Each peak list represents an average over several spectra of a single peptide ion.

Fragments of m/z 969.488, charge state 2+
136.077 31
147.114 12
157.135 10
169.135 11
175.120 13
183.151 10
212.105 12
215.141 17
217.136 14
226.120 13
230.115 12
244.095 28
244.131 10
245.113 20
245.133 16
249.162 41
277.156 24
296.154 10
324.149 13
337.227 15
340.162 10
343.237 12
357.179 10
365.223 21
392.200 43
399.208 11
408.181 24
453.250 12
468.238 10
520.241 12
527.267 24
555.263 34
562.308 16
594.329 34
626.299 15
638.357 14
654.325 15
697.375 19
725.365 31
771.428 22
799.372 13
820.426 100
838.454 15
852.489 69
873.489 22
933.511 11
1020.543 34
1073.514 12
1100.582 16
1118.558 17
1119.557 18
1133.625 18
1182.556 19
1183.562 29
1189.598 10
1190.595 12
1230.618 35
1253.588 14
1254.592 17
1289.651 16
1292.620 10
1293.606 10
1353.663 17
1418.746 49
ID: YLQDPGMISIPYADNLK, high
Mods: none; Chemical formula: C88H136N20O27S; Calculated mass: 1936.9605 Da; Share of listed intensity explained: 30%; Bonds covered: 7 of 16; Order taken from the database: Y1-L2, Q3-D4, P5-M7, P11-L16
Matched peaks:
m/z 147.114: y1
m/z 820.426: y7
m/z 933.511: y8
m/z 1020.543: y9
m/z 1133.625: y10
m/z 1418.746: y13
m/z 277.156: b2
m/z 520.241: b4
m/z 1118.558: b10
m/z 249.162: a2
m/z 357.179: int(LQD)
m/z 399.208: int(PGMI)
m/z 136.077: immonium Y
m/z 1119.557: b10 iso1

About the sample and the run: The sample was sourced from Escherichia coli. MS/MS fragmentation: HCD.